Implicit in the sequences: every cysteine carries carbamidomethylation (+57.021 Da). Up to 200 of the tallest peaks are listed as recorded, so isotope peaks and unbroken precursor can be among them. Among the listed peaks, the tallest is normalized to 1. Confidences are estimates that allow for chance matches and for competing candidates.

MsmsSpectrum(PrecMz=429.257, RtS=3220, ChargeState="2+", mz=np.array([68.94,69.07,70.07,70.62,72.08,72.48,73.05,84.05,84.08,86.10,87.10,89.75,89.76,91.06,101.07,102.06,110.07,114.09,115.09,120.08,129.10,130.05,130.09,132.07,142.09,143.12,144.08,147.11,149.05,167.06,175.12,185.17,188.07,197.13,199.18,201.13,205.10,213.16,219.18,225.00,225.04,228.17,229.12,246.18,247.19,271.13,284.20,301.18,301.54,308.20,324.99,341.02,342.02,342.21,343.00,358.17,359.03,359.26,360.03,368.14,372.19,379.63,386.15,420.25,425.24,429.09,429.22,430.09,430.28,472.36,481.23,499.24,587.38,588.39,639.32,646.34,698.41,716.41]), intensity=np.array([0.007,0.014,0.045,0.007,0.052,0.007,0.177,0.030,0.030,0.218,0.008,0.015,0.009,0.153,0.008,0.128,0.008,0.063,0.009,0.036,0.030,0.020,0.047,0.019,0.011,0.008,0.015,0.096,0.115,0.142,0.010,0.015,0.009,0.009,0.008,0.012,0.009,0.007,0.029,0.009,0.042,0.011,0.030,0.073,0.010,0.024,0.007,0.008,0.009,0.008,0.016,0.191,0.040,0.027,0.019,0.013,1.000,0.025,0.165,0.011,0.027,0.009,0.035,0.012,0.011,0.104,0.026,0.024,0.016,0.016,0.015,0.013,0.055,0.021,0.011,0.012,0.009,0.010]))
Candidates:
1. [+27.9949]-LEDLIVK: 75%
2. none of these: 25%
Ion assignments: 72.08 is imm. V, 84.05 is imm. E-H2O, 84.08 is imm. K-NH3, 86.10 is imm. L/I, 87.10 is imm. L/I M+1, 102.06 is imm. E, 114.09 is a1, 129.10 is y1-H2O, 130.09 is y1-NH3, 142.09 is b1, 147.11 is y1, 246.18 is y2, 247.19 is y2 M+1, 271.13 is b2, 342.21 is internal DLI, 368.14 is b3-H2O, 386.15 is b3, 420.25 is precursor-H2O++, 472.36 is y4, 481.23 is b4-H2O, 499.24 is b4, 587.38 is y5, 588.39 is y5 M+1, 698.41 is y6-H2O, 716.41 is y6

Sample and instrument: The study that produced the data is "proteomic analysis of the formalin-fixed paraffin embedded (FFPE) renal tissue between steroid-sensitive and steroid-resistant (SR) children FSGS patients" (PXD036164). The sample is from Homo sapiens. Sample conditions: material: kidney biopsy, formalin-fixed paraffin-embedded; clinical group: focal segmental glomerulosclerosis (children). Digestion: trypsin. Mass spectrometer: Q Exactive HF. Fragmentation method: HCD.